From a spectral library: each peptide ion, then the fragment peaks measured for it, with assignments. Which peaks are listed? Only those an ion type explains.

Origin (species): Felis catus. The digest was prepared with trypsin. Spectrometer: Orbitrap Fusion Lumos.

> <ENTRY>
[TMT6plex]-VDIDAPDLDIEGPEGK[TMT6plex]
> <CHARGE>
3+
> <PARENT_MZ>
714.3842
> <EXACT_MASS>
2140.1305
m/z (Th)  rel_int   label
-----------------------------
155.081   0.06      internal GP
199.107   0.06      internal PE-28
201.123   0.09      internal DI-28
213.086   0.22      internal PD
227.102   0.09      internal PE
229.117   0.04      internal DI
230.169   0.30      tag ion
243.133   0.05      internal IE
284.123   0.06      internal DAP
301.243   0.04      a1
321.194   0.06      y4-18^2
326.171   0.04      internal PDL
329.238   0.09      b1
330.199   0.28      y4^2
358.710   0.04      y5^2
376.275   0.23      y1
423.231   0.04      y6^2
433.296   0.63      y2
441.197   0.48      internal PDLD
444.264   0.17      b2
544.328   0.34      y3-18
557.348   0.08      b3
562.338   0.30      y3
659.391   0.60      y4
672.375   0.78      b4
716.412   0.73      y5
743.412   1.00      b5
827.443   0.12      y6-18
845.454   0.39      y6
937.477   0.05      b7-18
955.490   0.50      b7
958.535   0.04      y7
1068.573  0.08      b8
1073.565  0.05      y8
1165.591  0.05      b9-18
1183.600  0.75      b9
1296.687  0.06      b10
1425.724  0.08      b11
1482.745  0.04      b12
//
Estimated confidence: high, 99%

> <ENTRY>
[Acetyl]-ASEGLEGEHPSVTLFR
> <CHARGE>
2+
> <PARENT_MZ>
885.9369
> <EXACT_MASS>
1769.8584
m/z (Th)  rel_int   label
-----------------------------
102.054   0.07      imm(E)
110.071   0.22      imm(H)
120.080   0.04      imm(F)
143.117   0.04      internal GL-28
171.112   0.04      internal GL
175.118   0.17      y1
183.076   0.05      b2-18
187.071   0.04      internal EG
189.086   0.04      internal SE-28
199.070   0.10      internal SE-18
201.086   0.13      b2
217.081   0.10      internal SE
235.118   0.06      internal HP
256.092   0.04      internal SEG-18
274.102   0.26      internal SEG
305.161   0.05      y2-17
312.118   0.18      b3-18
322.185   0.05      y2
324.129   0.06      internal GEH
330.129   0.23      b3
369.140   0.10      b4-18
385.207   0.05      internal PSVT
387.150   0.66      b4
469.762   0.04      y8-18^2
478.768   0.05      y8^2
500.235   0.11      b5
516.229   0.04      b10-18^2
536.316   0.11      y4
635.385   0.04      y5
722.417   0.10      y6
819.470   1.00      y7
820.472   1.00      y7+i
952.398   0.05      b9
956.528   0.24      y8
1085.571  0.04      y9
1142.592  0.20      y10
1271.632  0.12      y11
//
Estimated confidence: high, 99%

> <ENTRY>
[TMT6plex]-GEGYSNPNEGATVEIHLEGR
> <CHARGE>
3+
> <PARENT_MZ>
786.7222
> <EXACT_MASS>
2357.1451
m/z (Th)  rel_int   label
-----------------------------
110.071   0.12      imm(H)
212.102   0.20      internal NP
230.169   0.22      tag ion
232.140   0.11      y2
323.135   0.15      internal PNE-18
341.144   0.17      internal PNE
473.254   0.17      b3
608.323   0.14      a4
611.324   0.17      y5
636.315   0.23      b4
723.347   0.17      b5
724.411   0.18      y6
819.374   0.11      b6-18
837.391   1.00      b6
853.448   0.20      y7
952.515   0.16      y8
1053.563  0.26      y9
1181.624  0.24      y11
1310.657  0.17      y12
//
Estimated confidence: high, 99%

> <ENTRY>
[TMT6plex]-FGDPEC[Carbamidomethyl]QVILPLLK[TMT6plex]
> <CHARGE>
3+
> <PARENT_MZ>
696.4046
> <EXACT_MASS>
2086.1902
m/z (Th)  rel_int   label
-----------------------------
101.071   0.04      imm(Q)
102.055   0.03      imm(E)
120.080   0.08      imm(F)
133.042   0.13      imm(C(cam))
183.149   0.09      internal LP-28
211.143   0.08      internal LP
227.102   0.05      internal PE
230.169   0.16      tag ion
289.096   0.17      internal C[Carbamidomethyl]Q
350.251   0.08      y4^2
376.275   0.49      y1
489.359   0.49      y2
549.286   0.47      b3
602.442   0.14      y3
646.338   0.11      b4
699.495   1.00      y4
747.386   0.04      a5
775.381   0.54      b5
812.578   0.20      y5
925.661   0.11      y6
935.410   0.15      b6
1035.473  0.06      a7
1063.468  0.36      b7
1134.547  0.04      a8
1162.535  0.22      b8
1275.621  0.11      b9
1388.716  0.03      b10
//
Estimated confidence: high, 99%

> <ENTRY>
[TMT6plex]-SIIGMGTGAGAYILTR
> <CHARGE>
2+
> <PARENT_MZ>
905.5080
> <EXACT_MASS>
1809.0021
m/z (Th)  rel_int   label
-----------------------------
136.075   0.16      imm(Y)
175.118   0.37      y1
230.169   0.65      tag ion
259.139   0.10      y2-17
289.206   0.18      a1
317.201   0.74      b1
389.249   0.08      y3
402.290   0.41      a2
430.285   1.00      b2
515.376   0.14      a3
543.369   0.44      b3
600.391   0.48      b4
665.396   0.12      y5
703.436   0.10      a5
731.431   0.21      b5
793.456   0.10      y7
889.501   0.09      b7
921.515   0.13      y9
1022.561  0.11      y10
1079.581  0.26      y11
1145.615  0.09      b11
1210.617  0.11      y12
1211.627  0.12      y12+i
1267.641  0.39      y13
1308.681  0.15      b12
1309.678  0.24      b12+i
1380.722  0.16      y14
//
Estimated confidence: high, 99%